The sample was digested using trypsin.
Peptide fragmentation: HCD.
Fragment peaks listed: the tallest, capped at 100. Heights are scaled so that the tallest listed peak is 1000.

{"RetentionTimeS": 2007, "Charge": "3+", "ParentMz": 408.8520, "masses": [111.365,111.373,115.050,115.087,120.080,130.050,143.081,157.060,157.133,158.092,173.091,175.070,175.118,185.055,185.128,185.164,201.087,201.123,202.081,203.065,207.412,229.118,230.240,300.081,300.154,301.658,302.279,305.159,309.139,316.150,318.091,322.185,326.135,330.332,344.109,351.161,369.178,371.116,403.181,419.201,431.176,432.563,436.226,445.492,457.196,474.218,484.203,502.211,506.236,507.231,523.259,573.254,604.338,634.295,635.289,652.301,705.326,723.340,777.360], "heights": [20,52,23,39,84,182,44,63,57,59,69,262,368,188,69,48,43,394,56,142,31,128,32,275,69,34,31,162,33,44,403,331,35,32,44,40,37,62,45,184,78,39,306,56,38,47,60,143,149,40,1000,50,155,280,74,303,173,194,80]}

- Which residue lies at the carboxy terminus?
  It is arginine (R).

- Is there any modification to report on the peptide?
  No, there is none to report.

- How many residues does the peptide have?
  Length: 11 residues.

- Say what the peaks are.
  y4 (523.259), b3 (318.091), int. DL-CO (201.123), y1 (175.118), y2 (322.185), y3 (436.226), y5 (652.301), y5-H2O (634.295), b3-H2O (300.081), a2 (175.070), y6 (723.340), b2-H2O (185.055), y3-NH3 (419.201), y6-H2O (705.326), y2-NH3 (305.159), y4-NH3 (506.236), b5 (502.211), b2 (203.065), int. DL (229.118), imm F (120.080), b4 (431.176), int. AE-CO (173.091), int. LA (185.128), int. DLA (300.154), b5-H2O (484.203), y1-NH3 (158.092), int. LA-CO (157.133), int. SN (202.081), a5 (474.218), prec-NH3+++ (403.181), int. SDL (316.150), int. AA (143.081), int. AE (201.087), int. AA-CO (115.087)

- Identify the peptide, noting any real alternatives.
  DSDLAAESNFR (99%)

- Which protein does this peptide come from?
  Homeobox protein Hox-B7 (HOXB7, P09629), residues 115 to 125.

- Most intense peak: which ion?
  Ion y4 is the peak at m/z 523.259: the last 4 residues (SNFR), charge 1+.